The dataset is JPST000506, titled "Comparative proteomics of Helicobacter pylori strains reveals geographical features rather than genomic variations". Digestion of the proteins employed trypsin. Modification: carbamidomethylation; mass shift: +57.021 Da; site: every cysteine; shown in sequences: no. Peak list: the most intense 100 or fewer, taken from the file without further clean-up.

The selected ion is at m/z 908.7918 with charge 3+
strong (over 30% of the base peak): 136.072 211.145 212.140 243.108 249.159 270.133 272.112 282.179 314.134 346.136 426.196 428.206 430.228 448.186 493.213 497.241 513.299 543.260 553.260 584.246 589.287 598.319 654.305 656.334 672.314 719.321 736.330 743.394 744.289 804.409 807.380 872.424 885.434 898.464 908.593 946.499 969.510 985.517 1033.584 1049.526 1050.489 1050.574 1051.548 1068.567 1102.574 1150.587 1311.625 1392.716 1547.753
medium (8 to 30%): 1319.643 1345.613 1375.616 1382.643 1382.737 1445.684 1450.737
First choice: QNAIALESAAVPLAYYLEAM(+15.99)GQQTR (90%)
Formula: C119H190N32O39S; Calculated monoisotopic mass: 2723.3589 Da; Cleavages seen: 8 of 24; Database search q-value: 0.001
Ion assignments: y8-CH4SO 872.424 | y7 807.380 | b11 1068.567 | y6 736.330 | b9 898.464 | b10 969.510 | y11-CH4SO 1311.625 | y6-NH3 719.321 | y22+++ 804.409 | b11-H2O 1050.574 | b2 243.108 | b11-NH3 1051.548 | y11 1375.616